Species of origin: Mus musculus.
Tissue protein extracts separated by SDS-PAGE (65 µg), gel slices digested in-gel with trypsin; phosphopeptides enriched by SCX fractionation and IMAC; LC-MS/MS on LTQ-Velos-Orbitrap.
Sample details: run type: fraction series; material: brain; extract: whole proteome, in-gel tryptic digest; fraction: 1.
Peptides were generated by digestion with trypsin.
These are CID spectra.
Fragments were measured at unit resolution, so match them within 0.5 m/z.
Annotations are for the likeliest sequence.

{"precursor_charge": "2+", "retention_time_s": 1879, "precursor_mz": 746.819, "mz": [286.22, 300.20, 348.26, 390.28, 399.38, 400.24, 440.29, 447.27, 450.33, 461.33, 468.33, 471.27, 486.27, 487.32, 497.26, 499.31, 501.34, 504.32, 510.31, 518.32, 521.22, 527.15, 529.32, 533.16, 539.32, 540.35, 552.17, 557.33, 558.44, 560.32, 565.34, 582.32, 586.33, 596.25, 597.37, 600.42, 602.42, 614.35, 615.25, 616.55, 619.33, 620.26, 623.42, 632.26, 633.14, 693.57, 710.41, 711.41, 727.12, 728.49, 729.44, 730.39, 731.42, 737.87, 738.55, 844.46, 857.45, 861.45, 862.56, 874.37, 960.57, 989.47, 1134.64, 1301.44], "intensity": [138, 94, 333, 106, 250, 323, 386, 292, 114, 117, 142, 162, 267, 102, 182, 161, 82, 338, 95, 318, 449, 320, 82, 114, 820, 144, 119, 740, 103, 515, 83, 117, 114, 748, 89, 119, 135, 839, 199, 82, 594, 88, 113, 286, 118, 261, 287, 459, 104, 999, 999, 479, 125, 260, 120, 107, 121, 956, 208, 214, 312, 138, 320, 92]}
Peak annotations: y2-NH3 (286.22), y3 (390.28), y4-H2O (486.27), y4 (504.32), b4 (533.16), b5-H2O (614.35), y5 (619.33), y5 iso1 (620.26), b5 (632.26), b5 iso1 (633.14), prec-H2O(2+) (737.87), y7-NH3 (844.46), b7-NH3 (857.45), y7 (861.45), y7 iso1 (862.56), b7 (874.37), y8 (960.57), b8 (989.47), y9 (1134.64)
Best candidate: NDEC[+71.0371]VLEDNSQR (highly likely, 90%)
PTMs: propionamide on C4
Intensity explained: 31%
Bond coverage: 6 of 11
Source protein: Microtubule-actin cross-linking factor 1, isoforms 1/2/3/4 (Macf1, Q9QXZ0)
Position in protein: 889-900
Measured neutral mass: 1491.623 Da